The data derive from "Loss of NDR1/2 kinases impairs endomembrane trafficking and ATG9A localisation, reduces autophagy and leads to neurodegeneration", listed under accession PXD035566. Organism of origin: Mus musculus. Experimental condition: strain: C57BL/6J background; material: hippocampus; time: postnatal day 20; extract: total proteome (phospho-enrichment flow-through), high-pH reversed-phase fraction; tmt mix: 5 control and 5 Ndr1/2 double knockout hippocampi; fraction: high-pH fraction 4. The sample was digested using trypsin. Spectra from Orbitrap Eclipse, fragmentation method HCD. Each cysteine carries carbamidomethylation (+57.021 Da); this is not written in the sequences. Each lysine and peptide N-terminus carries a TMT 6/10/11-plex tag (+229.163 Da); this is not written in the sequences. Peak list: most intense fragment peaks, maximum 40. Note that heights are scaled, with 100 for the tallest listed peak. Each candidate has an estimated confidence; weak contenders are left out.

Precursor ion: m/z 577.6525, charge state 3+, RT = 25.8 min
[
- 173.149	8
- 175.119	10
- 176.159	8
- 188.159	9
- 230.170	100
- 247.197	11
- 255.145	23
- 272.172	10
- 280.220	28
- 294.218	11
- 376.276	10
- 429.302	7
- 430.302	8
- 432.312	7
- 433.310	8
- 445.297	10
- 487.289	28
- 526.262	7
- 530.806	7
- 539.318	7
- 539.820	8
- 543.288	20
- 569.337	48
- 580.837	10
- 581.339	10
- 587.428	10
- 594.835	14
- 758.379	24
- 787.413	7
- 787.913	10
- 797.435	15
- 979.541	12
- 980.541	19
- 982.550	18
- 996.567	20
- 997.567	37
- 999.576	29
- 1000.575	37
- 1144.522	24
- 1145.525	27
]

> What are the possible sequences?
1) KPSSDSQPSSPR - secure

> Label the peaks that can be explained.
m/z 175.119: y1
m/z 272.172: y2
m/z 543.288: y5
m/z 758.379: y7
m/z 1144.522: y11
m/z 587.428: b1
m/z 294.218: b1^2
m/z 487.289: b5^2
m/z 530.806: b6^2
m/z 594.835: b7^2
m/z 255.145: y2-NH3
m/z 526.262: y5-NH3
m/z 230.170: tag ion
m/z 1145.525: y11 iso1